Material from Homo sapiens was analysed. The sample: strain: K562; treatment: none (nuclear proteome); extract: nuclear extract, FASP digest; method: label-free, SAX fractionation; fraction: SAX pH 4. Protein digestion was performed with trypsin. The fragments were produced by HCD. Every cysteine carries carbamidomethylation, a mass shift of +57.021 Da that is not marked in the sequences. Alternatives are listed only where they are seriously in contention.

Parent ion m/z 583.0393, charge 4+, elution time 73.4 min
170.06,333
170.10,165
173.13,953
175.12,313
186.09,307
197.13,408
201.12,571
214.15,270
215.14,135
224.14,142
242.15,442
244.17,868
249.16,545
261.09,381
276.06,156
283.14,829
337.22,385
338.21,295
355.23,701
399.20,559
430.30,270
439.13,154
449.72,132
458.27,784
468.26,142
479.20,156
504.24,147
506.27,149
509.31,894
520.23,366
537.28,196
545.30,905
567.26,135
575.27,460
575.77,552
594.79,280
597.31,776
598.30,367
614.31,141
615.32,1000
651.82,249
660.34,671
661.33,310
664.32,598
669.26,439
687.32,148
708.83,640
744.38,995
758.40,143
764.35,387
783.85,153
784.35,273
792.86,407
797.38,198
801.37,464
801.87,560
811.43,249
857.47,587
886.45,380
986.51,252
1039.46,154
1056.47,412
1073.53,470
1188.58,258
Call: QLLMELGQNNDSEIEENKPK (high)
Modifications: none; Elemental formula: C97H161N27O37S; Calculated monoisotopic mass: 2328.1267 Da; Intensity explained: 43%; Bonds covered: 12 of 19; Source protein: Inositol hexakisphosphate and diphosphoinositol-pentakisphosphate kinase 2 (PPIP5K2, O43314); Residues: 439-458; Order taken from the database: Q1-L2, M4-E5, G7-Q8, E15-K18, P19-K20
Peaks accounted for: 244.17 y2+ | 744.38 y6+ | 857.47 y7+ | 986.51 y8+ | 537.28 y9++ | 1188.58 y10+ | 594.79 y10++ | 651.82 y11++ | 708.83 y12++ | 801.37 y14++ | 242.15 b2+ | 355.23 b3+ | 615.32 b5+ | 764.35 y13-NH3++ | 792.86 y14-NH3++ | 224.14 b2-H2O+ | 337.22 b3-H2O+ | 338.21 b3-NH3+ | 468.26 b4-H2O+ | 597.31 b5-H2O+ | 598.30 b5-NH3+ | 214.15 a2+ | 186.09 internal-GQ | 261.09 internal-ME | 801.87 y14++ isotope